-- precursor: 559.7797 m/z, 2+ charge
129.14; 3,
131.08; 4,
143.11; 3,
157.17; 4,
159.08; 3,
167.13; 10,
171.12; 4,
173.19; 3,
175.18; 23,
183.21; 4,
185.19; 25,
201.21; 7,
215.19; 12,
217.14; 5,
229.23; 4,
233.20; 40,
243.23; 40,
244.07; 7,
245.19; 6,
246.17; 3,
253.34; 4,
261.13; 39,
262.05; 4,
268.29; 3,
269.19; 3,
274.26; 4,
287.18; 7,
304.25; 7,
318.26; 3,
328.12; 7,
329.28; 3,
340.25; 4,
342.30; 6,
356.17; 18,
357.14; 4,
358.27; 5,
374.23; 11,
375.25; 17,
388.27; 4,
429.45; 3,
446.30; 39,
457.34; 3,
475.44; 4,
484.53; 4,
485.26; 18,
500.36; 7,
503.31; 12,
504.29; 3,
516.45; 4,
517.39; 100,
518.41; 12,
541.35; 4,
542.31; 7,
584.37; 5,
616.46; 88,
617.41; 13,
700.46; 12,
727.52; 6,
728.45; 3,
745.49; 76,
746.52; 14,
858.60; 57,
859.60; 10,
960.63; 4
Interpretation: EMLEVAAAER
Confidence: very strong
Close rivals: -
Backbone bonds with an ion: 8 of 9
From protein: DNA-directed RNA polymerase subunit beta (rpoB, Q9RVV9)
Ion assignments: 157.17 y1-18; 175.18 y1; 233.20 a2; 243.23 b2-18; 261.13 b2; 287.18 y2-17; 304.25 y2; 356.17 b3-18; 357.14 b3-18 13C; 358.27 y3-17; 374.23 b3; 375.25 y3; 446.30 y4; 485.26 b4-18; 500.36 y5-17; 503.31 b4; 504.29 b4 13C; 517.39 y5; 518.41 y5 13C; 584.37 b5-18; 616.46 y6; 617.41 y6 13C; 727.52 y7-18; 745.49 y7; 746.52 y7 13C; 858.60 y8; 859.60 y8 13C

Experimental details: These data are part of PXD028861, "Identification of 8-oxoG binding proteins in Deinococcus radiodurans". Organism(s): Deinococcus radiodurans R1 = ATCC 13939 = DSM 20539. The sample: strain: R1 (ATCC 13939); material: whole-cell lysate; genotype: wild type; treatment: 8-oxoG-modified RNA bait; medium: TGY; time: harvested at OD600 0.8; extract: RNA affinity pull-down eluate. Enzyme used for proteolysis: trypsin. Fragmentation was carried out by HCD. Fragment masses are of low resolution, good to about 0.5 m/z.